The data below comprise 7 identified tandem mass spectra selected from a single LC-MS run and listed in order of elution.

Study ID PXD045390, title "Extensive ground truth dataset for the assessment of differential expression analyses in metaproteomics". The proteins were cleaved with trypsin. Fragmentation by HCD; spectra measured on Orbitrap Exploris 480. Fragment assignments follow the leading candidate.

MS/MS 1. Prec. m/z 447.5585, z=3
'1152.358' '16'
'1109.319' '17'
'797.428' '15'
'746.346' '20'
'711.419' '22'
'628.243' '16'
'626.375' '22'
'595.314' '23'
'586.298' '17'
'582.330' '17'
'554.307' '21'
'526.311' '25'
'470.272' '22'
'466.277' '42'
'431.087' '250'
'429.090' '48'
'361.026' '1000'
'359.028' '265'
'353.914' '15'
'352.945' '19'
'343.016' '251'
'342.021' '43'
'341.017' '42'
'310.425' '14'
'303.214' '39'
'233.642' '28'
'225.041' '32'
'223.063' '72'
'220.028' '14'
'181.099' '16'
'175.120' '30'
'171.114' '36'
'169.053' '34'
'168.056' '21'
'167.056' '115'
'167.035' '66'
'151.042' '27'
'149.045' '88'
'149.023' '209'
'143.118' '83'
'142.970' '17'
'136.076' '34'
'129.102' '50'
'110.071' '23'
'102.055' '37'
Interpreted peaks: y1 +R (175.120) | y2 +K (303.214) | y3 +Y (466.277) | y3²⁺ (233.642) | y4 +E (595.314) | b4 (470.272) | b6 +M[Oxidation]E (746.346) | imm E (102.055) | imm Y (136.076)
Proposed peptides:
  LRAEM[Oxidation]EEYKR (confidence 90%)
Backbone bonds with an ion: 5 of 9

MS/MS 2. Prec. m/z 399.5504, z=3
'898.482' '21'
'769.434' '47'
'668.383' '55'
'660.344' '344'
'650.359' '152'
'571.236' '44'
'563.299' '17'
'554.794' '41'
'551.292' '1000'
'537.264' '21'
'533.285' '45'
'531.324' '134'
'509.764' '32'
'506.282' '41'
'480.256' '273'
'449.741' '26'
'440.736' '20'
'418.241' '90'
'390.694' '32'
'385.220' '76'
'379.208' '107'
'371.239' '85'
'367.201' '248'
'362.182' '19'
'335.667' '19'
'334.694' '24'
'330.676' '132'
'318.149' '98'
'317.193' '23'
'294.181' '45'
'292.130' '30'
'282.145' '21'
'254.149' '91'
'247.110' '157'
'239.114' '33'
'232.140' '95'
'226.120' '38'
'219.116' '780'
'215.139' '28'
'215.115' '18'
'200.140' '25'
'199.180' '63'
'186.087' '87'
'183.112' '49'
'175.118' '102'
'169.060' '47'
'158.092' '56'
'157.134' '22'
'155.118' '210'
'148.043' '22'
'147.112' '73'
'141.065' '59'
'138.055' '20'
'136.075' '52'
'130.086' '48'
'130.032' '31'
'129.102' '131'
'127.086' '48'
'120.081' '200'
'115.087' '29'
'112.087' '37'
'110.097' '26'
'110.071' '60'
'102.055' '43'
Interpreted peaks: y1 +R (175.118) | y3 +AA (317.193) | y4 +T (418.241) | y5 +L (531.324) | y6 +H (668.383) | y6²⁺ (334.694) | y7 +T (769.434) | y7²⁺ (385.220) | y8 +E (898.482) | y8²⁺ (449.741) | y9²⁺ +L (506.282) | y10²⁺ +N (563.299) | b2 +AN (186.087) | y10-NH3²⁺ (554.794) | b2-NH3 (169.060) | b3-NH3 (282.145) | a2 (158.092) | imm E (102.055) | imm H (110.071) | imm R-NH3 (112.087)
Proposed peptides:
  ANLETHLTAAR (confidence 99%)
Backbone bonds with an ion: 9 of 10
Likely interfering peptide: M[Oxidation]VATFGR (2+, m/z 399.20): y2 (232.140) | b2 (247.110) | b3 (318.149) | y3 (379.208) | y4 (480.256) | y5 (551.292) | y6 (650.359)

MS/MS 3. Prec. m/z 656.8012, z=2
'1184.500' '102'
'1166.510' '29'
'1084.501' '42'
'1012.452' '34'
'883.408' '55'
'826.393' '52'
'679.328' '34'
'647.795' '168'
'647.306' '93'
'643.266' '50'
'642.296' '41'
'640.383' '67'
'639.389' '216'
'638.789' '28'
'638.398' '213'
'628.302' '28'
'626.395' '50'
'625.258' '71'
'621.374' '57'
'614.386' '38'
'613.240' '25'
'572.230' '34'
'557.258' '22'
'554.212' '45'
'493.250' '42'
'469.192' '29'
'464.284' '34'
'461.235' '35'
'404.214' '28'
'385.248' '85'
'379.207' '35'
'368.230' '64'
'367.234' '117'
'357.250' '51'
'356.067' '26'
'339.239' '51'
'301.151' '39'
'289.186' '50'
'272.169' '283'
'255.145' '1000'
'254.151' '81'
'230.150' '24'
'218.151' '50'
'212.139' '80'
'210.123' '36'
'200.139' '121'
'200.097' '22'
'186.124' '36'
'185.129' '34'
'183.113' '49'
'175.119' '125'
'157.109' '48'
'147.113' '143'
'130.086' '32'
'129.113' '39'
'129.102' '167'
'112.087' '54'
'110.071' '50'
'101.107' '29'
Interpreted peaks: y1 +R (175.119) | y4 +GNF (493.250) | y6 +GE (679.328) | y7 +F (826.393) | y8 +G (883.408) | y9 +E (1012.452) | y11 +GD (1184.500) | b2 +KG (186.124) | b3 +D (301.151) | y1-H2O (157.109) | a1 (101.107) | prec-H2O²⁺ (647.795) | imm R-NH3 (112.087) | imm R (129.113)
Proposed peptides:
  KGDEGFGEGNFR (confidence 90%)
Backbone bonds with an ion: 8 of 11

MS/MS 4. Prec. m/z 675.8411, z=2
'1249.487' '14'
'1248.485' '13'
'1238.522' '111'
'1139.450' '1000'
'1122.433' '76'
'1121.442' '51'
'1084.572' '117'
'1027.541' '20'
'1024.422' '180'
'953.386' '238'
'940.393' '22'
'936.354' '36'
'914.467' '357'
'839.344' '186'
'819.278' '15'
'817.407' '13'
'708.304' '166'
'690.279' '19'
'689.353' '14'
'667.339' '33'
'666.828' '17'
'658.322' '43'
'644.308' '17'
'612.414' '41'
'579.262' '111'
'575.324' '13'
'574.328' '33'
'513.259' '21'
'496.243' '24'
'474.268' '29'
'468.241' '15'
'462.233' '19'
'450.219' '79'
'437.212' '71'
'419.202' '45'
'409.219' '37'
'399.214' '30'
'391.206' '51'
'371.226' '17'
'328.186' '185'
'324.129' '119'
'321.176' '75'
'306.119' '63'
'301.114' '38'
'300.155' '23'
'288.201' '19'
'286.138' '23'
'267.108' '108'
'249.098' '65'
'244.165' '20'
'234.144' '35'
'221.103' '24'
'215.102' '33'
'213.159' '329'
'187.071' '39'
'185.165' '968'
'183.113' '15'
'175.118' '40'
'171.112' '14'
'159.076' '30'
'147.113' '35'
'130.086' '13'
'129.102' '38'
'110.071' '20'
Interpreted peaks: y1 +R (175.118) | y2 +L (288.201) | y5 +ATN (574.328) | y6 +D (689.353) | y7 +Q (817.407) | y8 +P (914.467) | y9 +L (1027.541) | y10 +G (1084.572) | b2 +EH (267.108) | b3 +G (324.129) | b4 +L (437.212) | b2-H2O (249.098) | b3-H2O (306.119) | b4-H2O (419.202) | b6-H2O (644.308) | a4 (409.219) | prec-H2O²⁺ (666.828) | imm H (110.071)
Proposed peptides:
  EHGLPQDATNLR (confidence 99%)
Backbone bonds with an ion: 8 of 11
Likely interfering peptide: LVDANMEEESSK (2+, m/z 676.30): y1 (147.113) | b2 (213.159) | y2 (234.144) | y3 (321.176) | b3 (328.186) | y4 (450.219) | y5 (579.262) | y6 (708.304) | y7 (839.344) | y8 (953.386) | y9 (1024.422) | y10 (1139.450) | y11 (1238.522)

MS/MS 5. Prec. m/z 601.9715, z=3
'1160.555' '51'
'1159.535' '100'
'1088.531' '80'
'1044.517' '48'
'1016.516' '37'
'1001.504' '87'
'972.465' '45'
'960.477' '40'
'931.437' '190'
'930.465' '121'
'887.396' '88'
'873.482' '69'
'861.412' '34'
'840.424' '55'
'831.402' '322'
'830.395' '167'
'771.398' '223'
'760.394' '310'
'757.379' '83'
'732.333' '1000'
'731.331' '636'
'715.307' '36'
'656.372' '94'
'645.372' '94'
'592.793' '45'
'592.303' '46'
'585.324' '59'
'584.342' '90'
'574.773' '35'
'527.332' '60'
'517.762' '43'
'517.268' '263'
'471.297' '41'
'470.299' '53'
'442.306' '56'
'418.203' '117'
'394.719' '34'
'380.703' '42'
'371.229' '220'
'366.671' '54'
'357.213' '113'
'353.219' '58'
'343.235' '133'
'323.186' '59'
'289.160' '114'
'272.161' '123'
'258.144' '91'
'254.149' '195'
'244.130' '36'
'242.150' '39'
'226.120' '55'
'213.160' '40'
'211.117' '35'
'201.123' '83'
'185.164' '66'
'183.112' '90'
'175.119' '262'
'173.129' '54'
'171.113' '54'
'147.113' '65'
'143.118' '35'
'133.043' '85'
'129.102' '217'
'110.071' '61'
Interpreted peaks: y1 +R (175.119) | y2 +N (289.160) | y3 +E (418.203) | y4 +V (517.268) | y5 +K (645.372) | y5²⁺ (323.186) | y6 +D (760.394) | y6²⁺ (380.703) | y7 +I (873.482) | y9²⁺ +DC[Carbamidomethyl] (574.773) | b5 (527.332) | b6 +E (656.372) | b7 +D (771.398) | b8 +C[Carbamidomethyl] (931.437) | b9 +I (1044.517) | b10 +D (1159.535) | b2-NH3 (211.117) | a9 (1016.516) | int(IDK) (357.213) | imm C(cam) (133.043)
Proposed peptides:
  ARVTVEDC[Carbamidomethyl]IDKVENR (confidence 99%)
Backbone bonds with an ion: 10 of 14
Likely interfering peptide: LSAVVPSEENR (2+, m/z 600.81): b2 (201.123) | b3 (272.161) | b4 (371.229) | b5 (470.299) | y6 (731.331) | y7 (830.395)

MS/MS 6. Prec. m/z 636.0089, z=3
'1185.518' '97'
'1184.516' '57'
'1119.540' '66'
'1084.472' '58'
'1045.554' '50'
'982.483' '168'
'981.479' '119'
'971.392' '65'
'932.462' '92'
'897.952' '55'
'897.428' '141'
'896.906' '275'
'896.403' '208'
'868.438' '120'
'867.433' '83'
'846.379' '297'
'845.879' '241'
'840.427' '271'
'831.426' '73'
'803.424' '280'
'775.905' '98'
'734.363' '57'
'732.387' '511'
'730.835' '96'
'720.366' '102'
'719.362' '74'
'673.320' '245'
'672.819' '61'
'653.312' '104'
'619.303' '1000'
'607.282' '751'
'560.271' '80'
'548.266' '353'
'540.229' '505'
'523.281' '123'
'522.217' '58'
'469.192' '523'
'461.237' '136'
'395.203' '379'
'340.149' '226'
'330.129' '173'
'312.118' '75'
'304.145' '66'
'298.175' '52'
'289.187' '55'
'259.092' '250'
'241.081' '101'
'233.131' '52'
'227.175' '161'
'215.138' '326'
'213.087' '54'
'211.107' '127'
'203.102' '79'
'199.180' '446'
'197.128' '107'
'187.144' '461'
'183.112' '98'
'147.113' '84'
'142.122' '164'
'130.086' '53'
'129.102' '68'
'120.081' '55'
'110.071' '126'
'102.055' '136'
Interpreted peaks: y1 +K (147.113) | y12²⁺ (719.362) | y13²⁺ +I (775.905) | y14²⁺ +E (840.427) | b2 +II (227.175) | y1-H2O (129.102) | y1-NH3 (130.086) | y14-H2O²⁺ (831.426) | a2 (199.180) | imm E (102.055) | imm F (120.081)
Proposed peptides:
  IIEIDLNKTEKEAFDK (confidence 90%)
Backbone bonds with an ion: 4 of 15
Likely interfering peptide: ITTEDPEHNFIPDYGR (3+, m/z 635.30): b2 (215.138) | y3 (395.203) | y5 (607.282) | y6 (720.366) | y7 (867.433) | y8 (981.479) | b10 (1184.516)

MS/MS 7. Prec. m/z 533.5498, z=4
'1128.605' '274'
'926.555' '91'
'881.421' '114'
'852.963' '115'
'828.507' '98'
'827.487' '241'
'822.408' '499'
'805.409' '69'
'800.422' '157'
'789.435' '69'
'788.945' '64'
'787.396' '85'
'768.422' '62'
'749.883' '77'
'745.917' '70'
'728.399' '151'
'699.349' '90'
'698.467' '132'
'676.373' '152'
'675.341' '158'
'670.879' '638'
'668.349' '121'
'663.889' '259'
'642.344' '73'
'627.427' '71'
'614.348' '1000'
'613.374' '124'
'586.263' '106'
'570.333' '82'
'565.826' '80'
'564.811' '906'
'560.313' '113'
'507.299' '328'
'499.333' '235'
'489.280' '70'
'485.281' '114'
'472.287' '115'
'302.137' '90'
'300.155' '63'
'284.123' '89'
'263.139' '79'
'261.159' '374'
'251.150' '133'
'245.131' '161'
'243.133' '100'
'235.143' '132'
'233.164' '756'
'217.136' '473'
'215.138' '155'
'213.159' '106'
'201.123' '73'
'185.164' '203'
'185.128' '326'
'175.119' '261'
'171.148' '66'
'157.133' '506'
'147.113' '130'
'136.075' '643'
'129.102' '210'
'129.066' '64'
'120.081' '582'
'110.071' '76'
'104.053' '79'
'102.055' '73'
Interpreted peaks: y1 +R (175.119) | y4 +PVK (499.333) | y5 +K (627.427) | y6 +A (698.467) | y9²⁺ +SVE (507.299) | y11²⁺ +VD (614.348) | y12²⁺ +V (663.889) | y14²⁺ +SY (788.945) | y16²⁺ +GA (852.963) | b2 +AL (185.128) | b7 (642.344) | b8 +Y (805.409) | b8-H2O (787.396) | a2 (157.133) | int(LEG) (300.155) | imm E (102.055) | imm Y (136.075)
Proposed peptides:
  ALLEGASYVVDSVEAKPVKR (confidence 99%)
Backbone bonds with an ion: 11 of 19
Likely interfering peptide: MIFDAGSGLR (2+, m/z 533.77): b2 (245.131) | y5 (489.280) | y6 (560.313) | y7 (675.341) | y8 (822.408)